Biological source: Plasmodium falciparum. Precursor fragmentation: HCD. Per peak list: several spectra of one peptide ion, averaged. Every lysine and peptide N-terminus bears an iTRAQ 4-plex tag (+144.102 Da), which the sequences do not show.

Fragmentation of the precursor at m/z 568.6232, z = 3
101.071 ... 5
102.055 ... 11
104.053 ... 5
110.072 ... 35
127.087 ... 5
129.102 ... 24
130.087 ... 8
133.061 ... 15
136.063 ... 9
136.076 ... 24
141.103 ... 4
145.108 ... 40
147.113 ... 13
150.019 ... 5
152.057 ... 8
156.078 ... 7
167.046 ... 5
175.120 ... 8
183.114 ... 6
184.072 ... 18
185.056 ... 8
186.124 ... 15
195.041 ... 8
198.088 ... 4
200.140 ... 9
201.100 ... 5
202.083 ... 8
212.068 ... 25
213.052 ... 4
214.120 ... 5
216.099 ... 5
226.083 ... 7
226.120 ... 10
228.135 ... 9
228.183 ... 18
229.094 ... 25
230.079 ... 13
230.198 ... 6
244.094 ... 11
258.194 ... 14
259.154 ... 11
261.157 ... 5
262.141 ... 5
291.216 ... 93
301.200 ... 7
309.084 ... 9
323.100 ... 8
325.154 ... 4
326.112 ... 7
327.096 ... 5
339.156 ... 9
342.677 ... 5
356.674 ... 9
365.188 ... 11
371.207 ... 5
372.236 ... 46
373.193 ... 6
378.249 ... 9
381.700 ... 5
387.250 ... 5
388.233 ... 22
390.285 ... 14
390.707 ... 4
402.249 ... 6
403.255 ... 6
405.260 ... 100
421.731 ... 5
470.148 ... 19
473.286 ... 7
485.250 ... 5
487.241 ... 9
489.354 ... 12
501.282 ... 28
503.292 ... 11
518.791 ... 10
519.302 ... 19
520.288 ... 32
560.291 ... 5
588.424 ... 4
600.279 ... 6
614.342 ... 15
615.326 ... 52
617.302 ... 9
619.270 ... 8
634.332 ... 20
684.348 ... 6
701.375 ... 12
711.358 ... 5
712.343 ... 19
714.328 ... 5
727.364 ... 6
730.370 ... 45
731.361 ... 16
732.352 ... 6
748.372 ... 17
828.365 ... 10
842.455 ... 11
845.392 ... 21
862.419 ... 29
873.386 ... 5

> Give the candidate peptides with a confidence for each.
INENNINNNDNK
Probability: 0.99

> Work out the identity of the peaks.
y1 (291.216), y2 (405.260), y3 (520.288), y4 (634.332), y5 (748.372), y6 (862.419), b1 (258.194), b2 (372.236), b3 (501.282), b4 (615.326), b6 (842.455), y2-H2O (387.250), y2-NH3 (388.233), y4-NH3 (617.302), y5-H2O (730.370), y6-NH3 (845.392), b5-H2O (711.358), b5-NH3 (712.343), a1 (230.198), a3 (473.286), internal-NI-CO (200.140), internal-NN-CO (201.100), internal-ND-CO (202.083), internal-NE-CO (216.099), internal-NE-H2O (226.083), internal-NI (228.135), internal-NN (229.094), internal-ND (230.079), internal-NE (244.094), imm E (102.055), cleaved tag (145.108), y5-H2O+i (731.361), y5-H2O+2i (732.352)

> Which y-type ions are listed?
y1, y2, y3, y4, y5 and y6.

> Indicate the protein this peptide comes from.
Protein DOP1 homolog PFC0245c (PFC0245c, O97239), residues 306 to 317.

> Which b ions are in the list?
b1, b2, b3, b4 and b6.

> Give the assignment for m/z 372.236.
The m/z 372.236 peak is b2, meaning the first 2 residues (IN), charge 1+.